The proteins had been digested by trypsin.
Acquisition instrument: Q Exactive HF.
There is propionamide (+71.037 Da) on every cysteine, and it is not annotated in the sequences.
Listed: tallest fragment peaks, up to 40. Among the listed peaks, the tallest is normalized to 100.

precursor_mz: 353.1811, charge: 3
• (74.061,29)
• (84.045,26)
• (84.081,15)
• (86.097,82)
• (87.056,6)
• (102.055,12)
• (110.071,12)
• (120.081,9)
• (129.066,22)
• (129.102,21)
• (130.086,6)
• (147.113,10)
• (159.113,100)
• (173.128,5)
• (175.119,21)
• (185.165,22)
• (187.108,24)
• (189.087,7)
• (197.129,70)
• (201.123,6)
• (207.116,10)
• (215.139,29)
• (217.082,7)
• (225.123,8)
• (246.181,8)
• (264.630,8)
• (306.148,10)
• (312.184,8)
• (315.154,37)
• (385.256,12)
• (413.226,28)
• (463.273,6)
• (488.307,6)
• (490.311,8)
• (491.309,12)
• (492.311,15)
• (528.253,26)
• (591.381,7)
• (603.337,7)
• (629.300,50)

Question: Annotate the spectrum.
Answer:
T immonium 74.061
E-H2O immonium 84.045
L/I immonium 86.097
a1 102.055
H immonium 110.071
internal SV-CO 159.113
internal IS-CO 173.128
y1 175.119
internal SV 187.108
internal TN[Deamidated]-CO 189.087
internal IS 201.123
y3 2+ 207.116
a2 215.139
internal TN[Deamidated] 217.082
b2-H2O 225.123
y4 2+ 264.630
y5-H2O 2+ 306.148
y5 2+ 315.154
y3 413.226
y4 528.253
y5 629.300

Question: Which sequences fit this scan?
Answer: EISVTN[Deamidated]THR - 0.98

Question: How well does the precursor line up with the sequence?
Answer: Taking 353.1806 as the calculated m/z, the error equals +1.4 ppm.

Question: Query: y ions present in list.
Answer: y1, y3, y4 and y5.